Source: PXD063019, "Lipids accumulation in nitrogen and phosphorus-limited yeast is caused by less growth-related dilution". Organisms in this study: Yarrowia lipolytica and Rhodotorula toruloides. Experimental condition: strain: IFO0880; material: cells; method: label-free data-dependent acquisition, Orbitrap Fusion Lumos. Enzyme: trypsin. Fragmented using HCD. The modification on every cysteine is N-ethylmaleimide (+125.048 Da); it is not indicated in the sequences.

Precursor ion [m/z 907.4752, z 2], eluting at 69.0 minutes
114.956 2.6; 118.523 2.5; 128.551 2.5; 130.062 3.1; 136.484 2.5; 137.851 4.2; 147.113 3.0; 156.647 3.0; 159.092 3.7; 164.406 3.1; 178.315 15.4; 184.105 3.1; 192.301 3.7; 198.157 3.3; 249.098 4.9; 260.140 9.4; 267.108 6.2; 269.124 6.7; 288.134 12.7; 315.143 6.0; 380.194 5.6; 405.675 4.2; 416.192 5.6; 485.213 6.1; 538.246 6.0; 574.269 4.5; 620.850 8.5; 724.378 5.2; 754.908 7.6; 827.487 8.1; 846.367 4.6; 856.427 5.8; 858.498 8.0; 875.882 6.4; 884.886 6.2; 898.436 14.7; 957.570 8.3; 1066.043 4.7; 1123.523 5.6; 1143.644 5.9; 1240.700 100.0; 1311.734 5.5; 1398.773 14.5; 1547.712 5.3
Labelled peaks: y1 (147.113), immonium W (159.092), a2 (260.140), b2 (288.134), internal-WQ (315.143), b3 (416.192), b4-H2O (485.213), b5 (574.269), y13^2 (620.850), y16-H2O^2 (754.908), y9 (858.498), y10 (957.570), y12 (1143.644), y13 (1240.700), y14 (1311.734), y15 (1398.773)
Candidate: TWQSAPGEVGNAVSVALK, 90%
Molecular formula: C80H128N22O26; Theoretical neutral mass: 1812.9370 Da; Share of listed intensity explained: 58%; Observed mass: 1812.936 Da